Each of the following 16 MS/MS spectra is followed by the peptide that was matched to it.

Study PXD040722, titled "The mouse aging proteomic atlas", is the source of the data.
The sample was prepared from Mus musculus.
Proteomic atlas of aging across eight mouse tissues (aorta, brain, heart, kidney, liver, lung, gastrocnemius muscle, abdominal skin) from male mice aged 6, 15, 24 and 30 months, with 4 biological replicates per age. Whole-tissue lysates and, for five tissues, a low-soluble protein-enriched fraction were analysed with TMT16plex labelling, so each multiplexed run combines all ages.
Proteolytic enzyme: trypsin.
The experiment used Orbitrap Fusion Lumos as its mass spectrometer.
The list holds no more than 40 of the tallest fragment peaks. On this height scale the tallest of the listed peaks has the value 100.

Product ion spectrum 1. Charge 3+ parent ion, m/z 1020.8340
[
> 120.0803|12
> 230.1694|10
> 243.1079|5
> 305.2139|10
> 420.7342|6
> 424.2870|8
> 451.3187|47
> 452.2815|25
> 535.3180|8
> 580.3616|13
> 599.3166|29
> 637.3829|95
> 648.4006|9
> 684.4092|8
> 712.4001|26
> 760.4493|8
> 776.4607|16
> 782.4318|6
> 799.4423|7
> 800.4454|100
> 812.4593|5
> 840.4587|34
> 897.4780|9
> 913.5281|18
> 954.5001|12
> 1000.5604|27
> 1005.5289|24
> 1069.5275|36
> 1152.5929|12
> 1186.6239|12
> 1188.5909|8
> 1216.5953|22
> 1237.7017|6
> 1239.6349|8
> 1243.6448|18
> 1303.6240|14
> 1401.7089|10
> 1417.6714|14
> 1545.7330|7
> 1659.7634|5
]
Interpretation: (tmtpro)-FM(ox)IQGGDFSNQNGTGGESIYGEK(tmtpro), 99%
Fragment ions:
* 120.08 = immonium F
* 243.11 = int NQ
* 305.21 = tag ion
* 424.29 = a1
* 451.32 = y1
* 452.28 = b1
* 535.32 = b2-CH4SO
* 580.36 = y2
* 599.32 = b2
* 637.38 = y3
* 648.40 = b3-CH4SO
* 684.41 = a3
* 712.40 = b3
* 776.46 = b4-CH4SO
* 782.43 = y4-H2O
* 800.45 = y4
* 812.46 = a4
* 840.46 = b4
* 897.48 = b5
* 913.53 = y5
* 954.50 = b6
* 1000.56 = y6
* 1005.53 = b7-CH4SO
* 1069.53 = b7
* 1152.59 = b8-CH4SO
* 1186.62 = y8
* 1216.60 = b8
* 1239.63 = b9-CH4SO
* 1243.64 = y9
* 1303.62 = b9
* 1401.71 = y11
* 1417.67 = b10
* 1545.73 = b11
* 1659.76 = b12

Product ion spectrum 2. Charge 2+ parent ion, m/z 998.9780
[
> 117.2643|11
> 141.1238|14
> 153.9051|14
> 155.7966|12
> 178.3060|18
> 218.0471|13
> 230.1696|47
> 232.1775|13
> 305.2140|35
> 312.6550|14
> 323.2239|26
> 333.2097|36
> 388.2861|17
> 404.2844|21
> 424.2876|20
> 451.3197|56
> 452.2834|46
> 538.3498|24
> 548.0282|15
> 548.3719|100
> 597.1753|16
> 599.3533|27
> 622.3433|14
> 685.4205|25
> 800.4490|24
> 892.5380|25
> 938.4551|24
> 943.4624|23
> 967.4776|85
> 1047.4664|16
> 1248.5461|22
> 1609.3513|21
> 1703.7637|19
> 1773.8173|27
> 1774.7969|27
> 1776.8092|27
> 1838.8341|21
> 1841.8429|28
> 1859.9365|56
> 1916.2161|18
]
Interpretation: [+304.2071]-FFSC[+45.9877]M[+15.9949]QSDFSK[+304.2071], 90%
Fragment ions:
* 305.21 = tag ion
* 424.29 = a1
* 451.32 = y1
* 452.28 = b1
* 538.35 = y2
* 599.35 = b2
* 685.42 = y3
* 800.45 = y4

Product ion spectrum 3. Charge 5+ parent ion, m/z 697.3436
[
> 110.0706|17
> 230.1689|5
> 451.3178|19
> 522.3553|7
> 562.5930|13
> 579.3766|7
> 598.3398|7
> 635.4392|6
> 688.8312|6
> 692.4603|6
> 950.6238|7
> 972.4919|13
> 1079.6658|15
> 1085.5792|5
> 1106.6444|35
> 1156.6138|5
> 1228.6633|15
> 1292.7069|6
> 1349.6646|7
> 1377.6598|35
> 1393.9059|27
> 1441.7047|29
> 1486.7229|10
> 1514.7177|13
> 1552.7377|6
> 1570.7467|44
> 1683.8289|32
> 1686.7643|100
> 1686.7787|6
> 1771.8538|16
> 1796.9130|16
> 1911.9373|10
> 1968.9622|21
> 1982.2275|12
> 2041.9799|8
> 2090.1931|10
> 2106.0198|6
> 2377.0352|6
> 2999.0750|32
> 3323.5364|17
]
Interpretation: [+304.2071]-VNK[+304.2071]EC[+45.9877]C[+45.9877]HGDLLEC[+45.9877]ADDRAELAK[+304.2071], 90%
Fragment ions:
* 110.07 = immonium H
* 451.32 = y1
* 522.36 = y2
* 635.44 = y3
* 950.62 = b3
* 1079.67 = b4
* 1106.64 = y7
* 1228.66 = b5
* 1292.71 = y9
* 1349.66 = a6
* 1377.66 = b6
* 1441.70 = y10
* 1486.72 = a7
* 1514.72 = b7
* 1552.74 = y11-H2O
* 1570.75 = y11
* 1683.83 = y12
* 1686.78 = b9
* 1796.91 = y13
* 1911.94 = y14
* 1968.96 = y15
* 2041.98 = b12
* 2106.02 = y16
* 2377.04 = b15

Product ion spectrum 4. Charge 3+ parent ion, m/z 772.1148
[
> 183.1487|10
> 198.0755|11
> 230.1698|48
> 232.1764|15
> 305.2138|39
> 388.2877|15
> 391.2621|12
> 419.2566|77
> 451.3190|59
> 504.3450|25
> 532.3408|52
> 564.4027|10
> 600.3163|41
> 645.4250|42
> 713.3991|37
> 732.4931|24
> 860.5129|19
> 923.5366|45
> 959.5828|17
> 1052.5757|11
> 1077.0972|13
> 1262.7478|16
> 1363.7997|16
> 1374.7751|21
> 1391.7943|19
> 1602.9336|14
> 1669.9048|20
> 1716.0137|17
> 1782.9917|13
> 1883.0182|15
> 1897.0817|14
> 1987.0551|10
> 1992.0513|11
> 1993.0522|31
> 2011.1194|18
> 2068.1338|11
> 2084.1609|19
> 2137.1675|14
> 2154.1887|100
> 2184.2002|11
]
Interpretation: [+304.2071]-NILGGTVFREPIIC[+45.9877]K[+304.2071], 90%
Fragment ions:
* 305.21 = tag ion
* 391.26 = a1
* 419.26 = b1
* 451.32 = y1
* 504.35 = a2
* 532.34 = b2
* 600.32 = y2
* 645.43 = b3
* 713.40 = y3
* 860.51 = b6
* 923.54 = y5
* 959.58 = b7
* 1052.58 = y6
* 1262.75 = b9
* 1363.80 = a10
* 1374.78 = b10-NH3
* 1391.79 = b10
* 1669.90 = y12
* 1782.99 = y13

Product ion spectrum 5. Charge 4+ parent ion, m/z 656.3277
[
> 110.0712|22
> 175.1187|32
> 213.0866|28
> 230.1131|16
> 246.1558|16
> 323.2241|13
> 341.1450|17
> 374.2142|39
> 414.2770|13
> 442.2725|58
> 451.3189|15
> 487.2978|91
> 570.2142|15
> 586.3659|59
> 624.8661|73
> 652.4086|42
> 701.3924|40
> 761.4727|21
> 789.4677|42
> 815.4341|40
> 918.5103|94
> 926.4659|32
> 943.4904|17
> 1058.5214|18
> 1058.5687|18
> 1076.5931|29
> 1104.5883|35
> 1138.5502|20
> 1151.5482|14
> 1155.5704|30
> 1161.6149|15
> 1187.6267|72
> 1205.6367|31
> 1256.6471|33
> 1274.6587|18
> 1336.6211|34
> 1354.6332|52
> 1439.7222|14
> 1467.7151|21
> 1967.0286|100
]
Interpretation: [+304.2071]-HPLHEWTC[+45.9877]LPDQNDVIQAR, 90%
Fragment ions:
* 110.07 = immonium H
* 175.12 = y1
* 213.09 = int PD
* 246.16 = y2
* 341.15 = int PDQ
* 374.21 = y3
* 414.28 = a1
* 442.27 = b1
* 487.30 = y4
* 570.21 = int PDQND
* 586.37 = y5
* 652.41 = b3
* 701.39 = y6
* 761.47 = a4
* 789.47 = b4
* 815.43 = y7
* 918.51 = b5
* 926.47 = y8-NH3
* 943.49 = y8
* 1058.52 = y9
* 1076.59 = a6
* 1104.59 = b6
* 1138.55 = y10-NH3
* 1155.57 = y10
* 1187.63 = b7-H2O
* 1205.64 = b7
* 1336.62 = b8-H2O
* 1354.63 = b8
* 1439.72 = a9
* 1467.72 = b9

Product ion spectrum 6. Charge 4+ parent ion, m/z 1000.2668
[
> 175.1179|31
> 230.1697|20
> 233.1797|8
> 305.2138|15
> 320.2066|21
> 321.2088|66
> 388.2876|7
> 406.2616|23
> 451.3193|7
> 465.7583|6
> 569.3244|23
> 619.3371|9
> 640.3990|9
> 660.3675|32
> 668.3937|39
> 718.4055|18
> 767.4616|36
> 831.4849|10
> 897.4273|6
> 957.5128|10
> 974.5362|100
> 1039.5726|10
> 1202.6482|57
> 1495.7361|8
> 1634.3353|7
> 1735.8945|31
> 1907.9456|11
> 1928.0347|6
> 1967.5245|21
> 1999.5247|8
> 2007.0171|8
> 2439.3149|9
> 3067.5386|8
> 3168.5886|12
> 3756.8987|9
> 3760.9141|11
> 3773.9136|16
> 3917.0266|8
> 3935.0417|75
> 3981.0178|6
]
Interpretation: (tmtpro)-TYVVTGNM(ox)GSNDK(tmtpro)VGDFVATDLDTGRPSTTVR, 90%
Fragment ions:
* 175.12 = y1
* 305.21 = tag ion
* 406.26 = b1
* 569.32 = b2
* 640.40 = a3
* 660.37 = y6
* 668.39 = b3
* 767.46 = b4
* 957.51 = y9-NH3
* 974.54 = y9
* 1039.57 = b7
* 1202.65 = y11
* 1495.74 = b12-CH4SO
* 1735.89 = y16
* 1907.95 = y18
* 1928.03 = b13-CH4SO
* 1999.52 = precursor^2+
* 2007.02 = y19
* 2439.31 = y20

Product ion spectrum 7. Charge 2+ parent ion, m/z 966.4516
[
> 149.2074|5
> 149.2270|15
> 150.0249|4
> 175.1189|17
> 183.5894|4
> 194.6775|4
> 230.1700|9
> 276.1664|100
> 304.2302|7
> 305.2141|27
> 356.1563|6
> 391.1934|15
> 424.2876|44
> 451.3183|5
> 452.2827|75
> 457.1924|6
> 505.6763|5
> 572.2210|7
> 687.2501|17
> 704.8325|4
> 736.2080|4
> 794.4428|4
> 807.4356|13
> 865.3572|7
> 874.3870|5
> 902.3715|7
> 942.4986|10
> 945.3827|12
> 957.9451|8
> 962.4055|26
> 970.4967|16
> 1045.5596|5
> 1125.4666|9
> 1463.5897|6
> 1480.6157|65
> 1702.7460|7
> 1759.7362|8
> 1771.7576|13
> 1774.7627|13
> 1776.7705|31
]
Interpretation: [+304.2071]-FPSGNYPPC[+45.9877]LDDTR, 90%
Fragment ions:
* 175.12 = y1
* 276.17 = y2
* 305.21 = tag ion
* 356.16 = int PSGN
* 391.19 = y3
* 424.29 = a1
* 452.28 = b1
* 457.19 = int PPC[+45.9877]L
* 572.22 = int PPC[+45.9877]LD
* 687.25 = int PPC[+45.9877]LDD
* 807.44 = b5
* 865.36 = y7
* 942.50 = a6
* 945.38 = y8-NH3
* 957.95 = precursor-NH3^2+
* 962.41 = y8
* 970.50 = b6
* 1125.47 = y9
* 1463.59 = y13-NH3
* 1480.62 = y13

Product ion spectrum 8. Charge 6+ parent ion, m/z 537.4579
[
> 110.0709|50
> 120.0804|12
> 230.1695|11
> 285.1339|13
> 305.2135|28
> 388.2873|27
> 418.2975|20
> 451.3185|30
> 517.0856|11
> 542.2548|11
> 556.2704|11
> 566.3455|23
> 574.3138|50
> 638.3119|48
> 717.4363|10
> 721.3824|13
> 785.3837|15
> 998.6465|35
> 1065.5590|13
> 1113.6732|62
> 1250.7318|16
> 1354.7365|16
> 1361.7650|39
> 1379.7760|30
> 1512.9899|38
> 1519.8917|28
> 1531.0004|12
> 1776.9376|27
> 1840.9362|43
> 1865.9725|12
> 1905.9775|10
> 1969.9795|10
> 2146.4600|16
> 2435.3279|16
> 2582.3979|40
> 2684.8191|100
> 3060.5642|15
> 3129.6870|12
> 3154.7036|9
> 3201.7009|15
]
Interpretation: (tmtpro)-M(ox)ADFHK(tmtpro)EELDEHDK(tmtpro)DK(tmtpro), 99%
Fragment ions:
* 110.07 = immonium H
* 120.08 = immonium F
* 285.13 = int FH
* 305.21 = tag ion
* 451.32 = y1
* 566.35 = y2
* 574.31 = b3-CH4SO
* 638.31 = b3
* 717.44 = int FHK(tmtpro)
* 721.38 = b4-CH4SO
* 785.38 = b4
* 998.65 = y3
* 1113.67 = y4
* 1250.73 = y5
* 1354.74 = b6
* 1361.77 = y6-H2O
* 1379.78 = y6
* 1776.94 = b10-CH4SO
* 1840.94 = b10
* 1865.97 = y10
* 1905.98 = b11-CH4SO
* 1969.98 = b11
* 2435.33 = y12
* 2582.40 = y13

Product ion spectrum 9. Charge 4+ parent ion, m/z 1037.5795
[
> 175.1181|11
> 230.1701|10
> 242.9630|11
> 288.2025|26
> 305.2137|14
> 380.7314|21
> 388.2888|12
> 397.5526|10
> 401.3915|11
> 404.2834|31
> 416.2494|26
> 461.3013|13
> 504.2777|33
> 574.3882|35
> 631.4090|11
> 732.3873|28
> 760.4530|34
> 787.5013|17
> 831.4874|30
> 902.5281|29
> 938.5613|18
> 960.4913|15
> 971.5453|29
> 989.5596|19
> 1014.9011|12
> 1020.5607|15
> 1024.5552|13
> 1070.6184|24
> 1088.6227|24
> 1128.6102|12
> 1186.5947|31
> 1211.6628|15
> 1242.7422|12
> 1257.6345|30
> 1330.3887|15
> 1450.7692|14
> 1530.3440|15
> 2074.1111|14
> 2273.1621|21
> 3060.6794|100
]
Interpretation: (tmtpro)-VGLGEAASVPGTVK(tmtpro)PEDK(tmtpro)LEAPELDLDSELR, 99%
Fragment ions:
* 175.12 = y1
* 288.20 = y2
* 305.21 = tag ion
* 404.28 = b1
* 461.30 = b2
* 504.28 = y4
* 574.39 = b3
* 631.41 = b4
* 732.39 = y6
* 760.45 = b5
* 787.50 = int PGTVK(tmtpro)
* 831.49 = b6
* 902.53 = b7
* 960.49 = y8
* 971.55 = b8-H2O
* 989.56 = b8
* 1020.56 = y22^3+
* 1070.62 = b9-H2O
* 1088.62 = b9
* 1186.59 = y10
* 1257.63 = y11
* 1530.34 = y22^2+
* 2273.16 = y17

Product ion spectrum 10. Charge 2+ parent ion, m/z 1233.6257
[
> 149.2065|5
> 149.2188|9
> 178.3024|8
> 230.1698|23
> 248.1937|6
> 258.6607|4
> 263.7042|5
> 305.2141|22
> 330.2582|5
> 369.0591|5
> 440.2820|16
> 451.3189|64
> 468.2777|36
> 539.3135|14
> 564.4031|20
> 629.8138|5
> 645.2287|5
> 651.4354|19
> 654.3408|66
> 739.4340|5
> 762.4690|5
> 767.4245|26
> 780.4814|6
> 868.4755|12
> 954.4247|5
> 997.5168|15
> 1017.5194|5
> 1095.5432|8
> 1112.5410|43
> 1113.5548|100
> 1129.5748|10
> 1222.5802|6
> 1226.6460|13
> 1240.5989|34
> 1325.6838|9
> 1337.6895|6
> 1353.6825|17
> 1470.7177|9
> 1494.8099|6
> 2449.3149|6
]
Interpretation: [+304.2071]-YADLTEDQLPSC[+45.9877]ESLK[+304.2071], 90%
Fragment ions:
* 305.21 = tag ion
* 440.28 = a1
* 451.32 = y1
* 468.28 = b1
* 539.31 = b2
* 564.40 = y2
* 651.44 = y3
* 654.34 = b3
* 739.43 = a4
* 762.47 = y4-H2O
* 767.42 = b4
* 780.48 = y4
* 868.48 = b5
* 997.52 = b6
* 1095.54 = y7-H2O
* 1112.54 = b7
* 1113.55 = y7
* 1222.58 = b8-H2O
* 1226.65 = y8
* 1240.60 = b8
* 1325.68 = a9
* 1353.68 = b9

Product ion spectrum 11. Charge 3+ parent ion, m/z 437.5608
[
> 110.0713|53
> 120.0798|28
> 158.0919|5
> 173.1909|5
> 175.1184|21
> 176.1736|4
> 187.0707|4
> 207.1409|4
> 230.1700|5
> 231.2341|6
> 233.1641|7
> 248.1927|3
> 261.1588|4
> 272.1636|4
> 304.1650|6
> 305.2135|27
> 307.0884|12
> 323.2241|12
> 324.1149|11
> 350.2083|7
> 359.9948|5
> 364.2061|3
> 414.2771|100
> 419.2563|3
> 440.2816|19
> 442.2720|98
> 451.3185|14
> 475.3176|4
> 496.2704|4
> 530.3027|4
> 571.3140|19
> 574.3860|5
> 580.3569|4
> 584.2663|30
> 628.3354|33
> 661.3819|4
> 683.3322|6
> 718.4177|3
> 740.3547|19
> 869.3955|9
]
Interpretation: [+304.2071]-HEGVFIC[+45.9877]R, 90%
Fragment ions:
* 110.07 = immonium H
* 120.08 = immonium F
* 158.09 = y1-NH3
* 175.12 = y1
* 187.07 = int EG
* 233.16 = int FI-CO
* 261.16 = int FI
* 304.17 = int GVF
* 305.21 = tag ion
* 307.09 = y2-NH3
* 324.11 = y2
* 364.21 = b4^2+
* 414.28 = a1
* 442.27 = b1
* 571.31 = b2
* 584.27 = y4
* 628.34 = b3
* 683.33 = y5
* 740.35 = y6
* 869.40 = y7

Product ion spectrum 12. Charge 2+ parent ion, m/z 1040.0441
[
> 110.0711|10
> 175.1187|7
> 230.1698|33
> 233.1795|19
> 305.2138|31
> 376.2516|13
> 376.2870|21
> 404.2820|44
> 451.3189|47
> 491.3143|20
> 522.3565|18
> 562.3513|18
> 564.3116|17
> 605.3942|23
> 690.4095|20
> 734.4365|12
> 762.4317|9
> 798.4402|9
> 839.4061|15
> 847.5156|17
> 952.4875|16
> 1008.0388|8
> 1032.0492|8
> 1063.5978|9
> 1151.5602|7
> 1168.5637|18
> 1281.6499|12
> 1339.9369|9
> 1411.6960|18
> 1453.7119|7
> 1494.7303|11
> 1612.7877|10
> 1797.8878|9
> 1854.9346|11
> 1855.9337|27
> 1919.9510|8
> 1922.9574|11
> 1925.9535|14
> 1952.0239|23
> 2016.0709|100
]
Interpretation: [+304.2071]-VSAQC[+45.9877]LSEIEM[+15.9949]AK[+304.2071], 90%
Fragment ions:
* 305.21 = tag ion
* 376.29 = a1
* 404.28 = b1
* 451.32 = y1
* 491.31 = b2
* 522.36 = y2
* 562.35 = b3
* 605.39 = y3-CH4SO
* 690.41 = b4
* 734.44 = y4-CH4SO
* 798.44 = y4
* 839.41 = b5
* 847.52 = y5-CH4SO
* 952.49 = b6
* 1008.04 = precursor-CH4SO^2+
* 1063.60 = y7-CH4SO
* 1168.56 = b8
* 1281.65 = b9

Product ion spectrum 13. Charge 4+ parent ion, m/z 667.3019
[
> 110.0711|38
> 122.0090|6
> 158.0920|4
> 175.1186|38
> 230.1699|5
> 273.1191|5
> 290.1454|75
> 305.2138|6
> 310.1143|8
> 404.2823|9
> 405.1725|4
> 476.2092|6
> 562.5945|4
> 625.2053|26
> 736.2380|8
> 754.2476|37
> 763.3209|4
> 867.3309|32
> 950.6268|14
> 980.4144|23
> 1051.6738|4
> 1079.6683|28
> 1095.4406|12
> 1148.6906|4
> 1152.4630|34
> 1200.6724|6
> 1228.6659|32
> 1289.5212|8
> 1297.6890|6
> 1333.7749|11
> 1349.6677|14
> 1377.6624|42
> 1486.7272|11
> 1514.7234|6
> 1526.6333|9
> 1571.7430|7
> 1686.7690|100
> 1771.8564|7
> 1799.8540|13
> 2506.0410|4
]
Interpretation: [+304.2071]-VNK[+304.2071]EC[+45.9877]C[+45.9877]HGDLLEC[+45.9877]ADDR, 90%
Fragment ions:
* 110.07 = immonium H
* 158.09 = y1-NH3
* 175.12 = y1
* 273.12 = y2-NH3
* 290.15 = y2
* 305.21 = tag ion
* 310.11 = int HGD
* 404.28 = b1
* 405.17 = y3
* 476.21 = y4
* 625.21 = y5
* 736.24 = y6-H2O
* 754.25 = y6
* 867.33 = y7
* 950.63 = b3
* 980.41 = y8
* 1051.67 = a4
* 1079.67 = b4
* 1095.44 = y9
* 1152.46 = y10
* 1200.67 = a5
* 1228.67 = b5
* 1289.52 = y11
* 1349.67 = a6
* 1377.66 = b6
* 1486.73 = a7
* 1514.72 = b7
* 1571.74 = b8
* 1686.77 = b9
* 1771.86 = a10
* 1799.85 = b10

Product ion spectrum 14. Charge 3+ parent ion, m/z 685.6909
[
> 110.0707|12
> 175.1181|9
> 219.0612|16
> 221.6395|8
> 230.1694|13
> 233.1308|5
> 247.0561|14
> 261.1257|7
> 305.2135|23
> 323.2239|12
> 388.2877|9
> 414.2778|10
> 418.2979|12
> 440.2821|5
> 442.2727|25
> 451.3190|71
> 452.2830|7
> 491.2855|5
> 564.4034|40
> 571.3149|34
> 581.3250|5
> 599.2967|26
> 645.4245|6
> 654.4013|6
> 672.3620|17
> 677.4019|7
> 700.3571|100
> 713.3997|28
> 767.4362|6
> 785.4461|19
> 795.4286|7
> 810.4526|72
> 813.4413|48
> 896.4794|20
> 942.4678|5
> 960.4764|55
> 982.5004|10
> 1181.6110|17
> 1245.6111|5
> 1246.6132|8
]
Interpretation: [+304.2071]-HEELM[+15.9949]LGDPC[+45.9877]LK[+304.2071], 90%
Fragment ions:
* 110.07 = immonium H
* 219.06 = int PC[+45.9877]-CO
* 221.64 = b1^2+
* 233.13 = int LM[+15.9949]-CO
* 247.06 = int PC[+45.9877]
* 261.13 = int LM[+15.9949]
* 305.21 = tag ion
* 414.28 = a1
* 442.27 = b1
* 451.32 = y1
* 564.40 = y2
* 571.31 = b2
* 672.36 = a3
* 700.36 = b3
* 713.40 = y3
* 785.45 = a4
* 795.43 = b4-H2O
* 810.45 = y4
* 813.44 = b4
* 896.48 = b5-CH4SO
* 942.47 = b5-H2O
* 960.48 = b5
* 982.50 = y6
* 1181.61 = b8-CH4SO
* 1245.61 = b8
* 1246.61 = b8 isotope

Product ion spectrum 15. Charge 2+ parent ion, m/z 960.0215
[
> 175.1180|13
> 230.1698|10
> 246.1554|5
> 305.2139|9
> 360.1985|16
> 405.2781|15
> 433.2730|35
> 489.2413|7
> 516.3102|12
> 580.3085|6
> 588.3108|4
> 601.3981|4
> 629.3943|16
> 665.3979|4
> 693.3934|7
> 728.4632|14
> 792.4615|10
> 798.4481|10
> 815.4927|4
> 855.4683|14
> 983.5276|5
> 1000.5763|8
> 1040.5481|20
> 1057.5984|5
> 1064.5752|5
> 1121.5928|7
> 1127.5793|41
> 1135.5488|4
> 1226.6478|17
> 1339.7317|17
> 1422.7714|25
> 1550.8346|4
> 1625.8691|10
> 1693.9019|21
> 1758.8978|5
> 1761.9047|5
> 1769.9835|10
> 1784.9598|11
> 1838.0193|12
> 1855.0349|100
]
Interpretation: (tmtpro)-QM(ox)LVSGQGPLVENAR, 99%
Fragment ions:
* 175.12 = y1
* 246.16 = y2
* 305.21 = tag ion
* 360.20 = y3
* 405.28 = a1
* 433.27 = b1
* 489.24 = y4
* 516.31 = b2-CH4SO
* 580.31 = b2
* 588.31 = y5
* 629.39 = b3-CH4SO
* 665.40 = a3
* 693.39 = b3
* 728.46 = b4-CH4SO
* 792.46 = b4
* 798.45 = y7
* 815.49 = b5-CH4SO
* 855.47 = y8
* 983.53 = y9
* 1000.58 = b7-CH4SO
* 1040.55 = y10
* 1057.60 = b8-CH4SO
* 1064.58 = b7
* 1121.59 = b8
* 1127.58 = y11
* 1226.65 = y12
* 1339.73 = y13
* 1422.77 = y14-CH4SO

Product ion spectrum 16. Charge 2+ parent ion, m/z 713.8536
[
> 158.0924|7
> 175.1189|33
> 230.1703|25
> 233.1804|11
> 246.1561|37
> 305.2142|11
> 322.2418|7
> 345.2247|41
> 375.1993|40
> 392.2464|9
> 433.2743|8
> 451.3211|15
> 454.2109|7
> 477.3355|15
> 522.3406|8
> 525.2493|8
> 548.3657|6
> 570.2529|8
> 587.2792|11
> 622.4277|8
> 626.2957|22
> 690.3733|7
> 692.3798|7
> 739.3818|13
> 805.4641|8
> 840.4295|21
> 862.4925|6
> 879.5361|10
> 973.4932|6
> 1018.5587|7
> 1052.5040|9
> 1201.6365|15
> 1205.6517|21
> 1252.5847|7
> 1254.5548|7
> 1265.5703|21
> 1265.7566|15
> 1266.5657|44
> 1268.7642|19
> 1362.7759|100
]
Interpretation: [+304.2071]-C[+45.9877]ATITPDEAR, 90%
Fragment ions:
* 158.09 = y1-NH3
* 175.12 = y1
* 246.16 = y2
* 305.21 = tag ion
* 375.20 = y3
* 454.21 = b1
* 525.25 = b2
* 570.25 = y5-NH3
* 587.28 = y5
* 626.30 = b3
* 739.38 = b4
* 840.43 = b5
* 973.49 = y9
* 1052.50 = b7
* 1252.58 = b9